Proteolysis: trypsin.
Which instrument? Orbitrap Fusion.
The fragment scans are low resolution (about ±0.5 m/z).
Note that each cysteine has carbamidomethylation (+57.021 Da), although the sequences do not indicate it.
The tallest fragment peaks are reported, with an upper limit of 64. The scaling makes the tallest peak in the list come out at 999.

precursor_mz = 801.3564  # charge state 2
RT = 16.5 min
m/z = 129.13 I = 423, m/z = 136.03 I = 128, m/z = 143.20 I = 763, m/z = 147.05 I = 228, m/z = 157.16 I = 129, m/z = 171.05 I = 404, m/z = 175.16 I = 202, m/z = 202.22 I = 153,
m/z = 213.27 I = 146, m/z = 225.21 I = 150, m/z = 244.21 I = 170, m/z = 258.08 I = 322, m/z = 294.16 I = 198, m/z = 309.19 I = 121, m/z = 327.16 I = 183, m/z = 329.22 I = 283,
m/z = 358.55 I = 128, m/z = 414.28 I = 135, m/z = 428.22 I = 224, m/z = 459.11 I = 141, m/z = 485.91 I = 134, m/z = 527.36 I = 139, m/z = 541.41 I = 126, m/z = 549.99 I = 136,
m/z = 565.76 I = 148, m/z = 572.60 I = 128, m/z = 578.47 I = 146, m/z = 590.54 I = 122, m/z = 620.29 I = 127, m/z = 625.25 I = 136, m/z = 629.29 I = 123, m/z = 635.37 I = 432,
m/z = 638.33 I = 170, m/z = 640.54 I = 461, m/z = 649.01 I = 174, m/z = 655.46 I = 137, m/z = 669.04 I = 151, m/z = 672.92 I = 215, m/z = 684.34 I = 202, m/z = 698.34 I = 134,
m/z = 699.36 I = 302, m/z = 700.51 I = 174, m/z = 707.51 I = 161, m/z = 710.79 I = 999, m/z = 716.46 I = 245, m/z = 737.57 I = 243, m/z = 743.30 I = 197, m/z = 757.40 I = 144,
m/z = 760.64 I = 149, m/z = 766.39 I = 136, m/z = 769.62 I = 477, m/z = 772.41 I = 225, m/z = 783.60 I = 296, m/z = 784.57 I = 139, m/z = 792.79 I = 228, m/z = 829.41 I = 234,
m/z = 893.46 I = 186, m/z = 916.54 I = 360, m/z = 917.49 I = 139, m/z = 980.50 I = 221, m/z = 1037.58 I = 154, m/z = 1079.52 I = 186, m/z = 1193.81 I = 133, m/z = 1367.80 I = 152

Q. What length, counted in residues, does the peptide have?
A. The peptide has 15 residues.

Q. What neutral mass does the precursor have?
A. With 1.00728 as the proton mass, (m/z − 1.00728) × 2 = 1600.698 Da.

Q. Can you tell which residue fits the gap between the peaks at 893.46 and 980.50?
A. Measured gap 87.04 versus residue mass 87.03: a match to serine (S).

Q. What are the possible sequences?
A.
* GISSNYSGHGFSNM[Oxidation]K, 0.99

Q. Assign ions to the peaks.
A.
  129.13 y1-H2O
  136.03 imm Y
  143.20 a2
  147.05 y1
  171.05 b2
  258.08 b3
  294.16 y2
  327.16 b4-H2O
  459.11 b5
  625.25 y5-NH3
  629.29 y11(2+)
  672.92 y12(2+)
  699.36 y6
  700.51 y6 13C
  716.46 y13(2+)
  766.39 b8
  893.46 y8
  980.50 y9
  1079.52 a11

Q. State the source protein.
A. Cytochrome bo(3) ubiquinol oxidase subunit 2 (cyoA, P57544), residues 196 to 210.